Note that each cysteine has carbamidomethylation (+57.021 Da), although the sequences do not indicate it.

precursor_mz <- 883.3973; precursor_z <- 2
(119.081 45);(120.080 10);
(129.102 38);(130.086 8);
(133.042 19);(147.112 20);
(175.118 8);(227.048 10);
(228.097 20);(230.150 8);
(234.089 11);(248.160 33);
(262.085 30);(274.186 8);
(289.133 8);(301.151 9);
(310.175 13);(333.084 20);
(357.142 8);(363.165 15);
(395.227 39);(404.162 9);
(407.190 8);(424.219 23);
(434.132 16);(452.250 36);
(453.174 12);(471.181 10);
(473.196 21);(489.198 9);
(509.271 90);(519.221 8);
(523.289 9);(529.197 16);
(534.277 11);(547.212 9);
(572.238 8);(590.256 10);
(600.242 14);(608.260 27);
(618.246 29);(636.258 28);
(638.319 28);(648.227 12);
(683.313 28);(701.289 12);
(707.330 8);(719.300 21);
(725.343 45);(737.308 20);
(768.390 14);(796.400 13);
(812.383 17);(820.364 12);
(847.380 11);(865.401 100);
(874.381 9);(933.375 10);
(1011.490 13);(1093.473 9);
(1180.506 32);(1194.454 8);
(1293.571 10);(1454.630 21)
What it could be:
1. KGDGDLSCINGDMEVR (very likely, 90%)
Mods: only the fixed ones; Formula: C69H116N22O28S2; Calculated monoisotopic mass: 1764.7771 Da; Explained intensity: 14%; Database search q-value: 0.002
Interpreted peaks: 133.042 imm C(cam); 175.118 y1; 274.186 y2; 301.151 b3; 473.196 b5; 534.277 y4; 608.260 b12-NH3(2+); 820.364 y7; 874.381 precursor-H2O(2+); 1093.473 y9; 1180.506 y10; 1293.571 y11

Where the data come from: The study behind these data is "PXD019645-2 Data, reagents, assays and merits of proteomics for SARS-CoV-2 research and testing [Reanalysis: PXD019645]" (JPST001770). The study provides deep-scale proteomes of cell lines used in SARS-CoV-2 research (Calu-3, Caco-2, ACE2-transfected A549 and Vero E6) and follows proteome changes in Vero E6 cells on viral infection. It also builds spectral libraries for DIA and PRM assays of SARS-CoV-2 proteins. Proteins were proteolysed with trypsin. Acquisition instrument: Orbitrap Fusion Lumos.